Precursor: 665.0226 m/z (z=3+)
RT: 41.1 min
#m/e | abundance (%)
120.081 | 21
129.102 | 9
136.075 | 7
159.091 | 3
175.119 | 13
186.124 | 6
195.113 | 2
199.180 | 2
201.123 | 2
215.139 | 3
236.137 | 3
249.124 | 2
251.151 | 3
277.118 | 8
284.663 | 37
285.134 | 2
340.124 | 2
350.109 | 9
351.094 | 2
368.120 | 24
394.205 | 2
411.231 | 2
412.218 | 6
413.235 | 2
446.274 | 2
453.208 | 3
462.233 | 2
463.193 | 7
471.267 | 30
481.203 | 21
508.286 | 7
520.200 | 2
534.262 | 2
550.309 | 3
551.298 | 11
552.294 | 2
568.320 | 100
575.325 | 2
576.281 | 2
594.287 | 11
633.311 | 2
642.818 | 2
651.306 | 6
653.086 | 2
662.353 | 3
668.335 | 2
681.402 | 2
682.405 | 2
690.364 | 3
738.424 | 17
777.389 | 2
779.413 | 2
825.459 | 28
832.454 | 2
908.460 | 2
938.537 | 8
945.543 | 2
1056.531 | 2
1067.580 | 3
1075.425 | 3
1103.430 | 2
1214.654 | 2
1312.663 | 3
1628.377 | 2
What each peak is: 568.320 = y5+, 284.663 = y5++, 471.267 = y4+, 825.459 = y8+, 368.120 = b3+, 120.081 = imm F, 481.203 = b4+, 738.424 = y7+, 175.119 = y1+, 594.287 = b5+, 551.298 = y5-NH3+, 350.109 = b3-H2O+, 277.118 = FE internal, 938.537 = y9+, 463.193 = b4-H2O+, 651.306 = b6+, 186.124 = GK internal, 1067.580 = y10+, 1312.663 = b12+, 236.137 = y4++, 453.208 = a4+, 251.151 = HL internal, 1214.654 = y11+, 908.460 = b8-H2O+, 394.205 = PPAQ internal, 462.233 = GKFE internal, 249.124 = FE-CO internal, 195.113 = PP internal, 351.094 = b3-NH3+, 576.281 = b5-H2O+, 779.413 = b7+, 413.235 = y8++, 201.123 = LS internal, 681.402 = y6+, 446.274 = LGKF internal, 340.124 = a3+
Peptide call: DN(+0.98)HLLGKFELSGIPPAQR
Conf.: 95%
Elemental formula: C89H141N25O27; Backbone bonds with an ion: 13 of 17; Neutral mass: 1992.046 Da

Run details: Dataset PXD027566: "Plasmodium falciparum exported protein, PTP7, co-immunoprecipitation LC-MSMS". This sample is of Plasmodium falciparum 3D7 origin. Experimental condition: material: infected red blood cells, mid-trophozoite stage; genotype: PTP7-GFP endogenous tag; treatment: GFP-Trap pull-down of PTP7-GFP; time: mid-trophozoite stage; medium: RPMI 1640 with human serum and AlbuMAX II, human red blood cells; extract: co-immunoprecipitation eluate (GFP-Trap). The proteins were cleaved with trypsin. Acquisition instrument: Q Exactive HF.